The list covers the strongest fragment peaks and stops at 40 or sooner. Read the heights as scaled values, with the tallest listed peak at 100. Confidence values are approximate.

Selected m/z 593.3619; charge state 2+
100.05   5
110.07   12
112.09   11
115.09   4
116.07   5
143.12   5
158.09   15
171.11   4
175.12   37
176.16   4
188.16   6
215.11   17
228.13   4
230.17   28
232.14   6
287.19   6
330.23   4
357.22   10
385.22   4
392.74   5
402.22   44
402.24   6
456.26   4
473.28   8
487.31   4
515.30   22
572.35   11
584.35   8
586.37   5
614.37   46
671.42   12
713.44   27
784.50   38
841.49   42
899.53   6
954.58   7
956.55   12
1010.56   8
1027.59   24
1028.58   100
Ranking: {"(+229.16)-GDIVVAGIGR": "99%"}
Modifications: a TMT 6/10/11-plex tag on the N-terminus
Monoisotopic mass: 1184.7080 Da
Error: +1.0 ppm
Neutral mass: 1184.709 Da
Peak labels: 175.12 -> y1, 232.14 -> y2, 402.24 -> y4, 473.28 -> y5, 572.35 -> y6, 671.42 -> y7, 784.50 -> y8, 899.53 -> y9, 287.19 -> b1, 402.22 -> b2, 515.30 -> b3, 614.37 -> b4, 713.44 -> b5, 841.49 -> b7, 954.58 -> b8, 158.09 -> y1-17, 215.11 -> y2-17, 385.22 -> y4-17, 456.26 -> y5-17, 487.31 -> a3, 586.37 -> a4, 584.35 -> precursor-18^2, 143.12 -> int(VA-28), 171.11 -> int(VA), 228.13 -> int(VAG), 112.09 -> Imm-R-17, 230.17 -> tag ion

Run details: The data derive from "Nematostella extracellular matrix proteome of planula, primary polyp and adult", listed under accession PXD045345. The origin of the sample is Nematostella vectensis. Experimental condition: material: decellularized mesoglea (extracellular matrix). The digesting enzyme was trypsin. The measurements were made on Q Exactive.